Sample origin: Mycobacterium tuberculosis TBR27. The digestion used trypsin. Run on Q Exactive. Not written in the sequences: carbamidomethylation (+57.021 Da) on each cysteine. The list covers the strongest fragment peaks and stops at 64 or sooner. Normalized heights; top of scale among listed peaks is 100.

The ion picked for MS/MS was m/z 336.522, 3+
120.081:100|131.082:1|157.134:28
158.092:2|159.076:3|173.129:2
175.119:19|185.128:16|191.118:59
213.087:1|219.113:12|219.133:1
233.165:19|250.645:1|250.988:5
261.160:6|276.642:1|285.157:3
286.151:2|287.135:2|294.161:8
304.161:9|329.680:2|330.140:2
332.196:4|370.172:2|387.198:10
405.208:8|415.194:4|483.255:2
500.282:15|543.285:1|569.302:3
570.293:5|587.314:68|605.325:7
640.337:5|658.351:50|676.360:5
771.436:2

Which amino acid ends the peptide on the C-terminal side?
R, arginine.

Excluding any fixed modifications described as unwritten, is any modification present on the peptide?
No, none.

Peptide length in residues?
Number of residues: 9.

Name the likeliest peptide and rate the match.
AFLASLTER 99%

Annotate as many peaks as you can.
120.08	imm(F)
131.08	int AS-CO
157.13	int LA-CO
158.09	y1-NH3
159.08	int AS
175.12	y1
185.13	int LA
191.12	a2
219.11	b2
233.17	int FL-CO
250.65	y4-H2O²⁺
261.16	int FL
286.15	y2-H2O
287.14	y2-NH3
294.16	y5-H2O²⁺
304.16	y2
329.68	y6-H2O²⁺
332.20	b3
387.20	y3-H2O
405.21	y3
500.28	y4-H2O
587.31	y5-H2O
605.33	y5
658.35	y6-H2O
676.36	y6
771.44	y7-H2O

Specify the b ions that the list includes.
b2 and b3.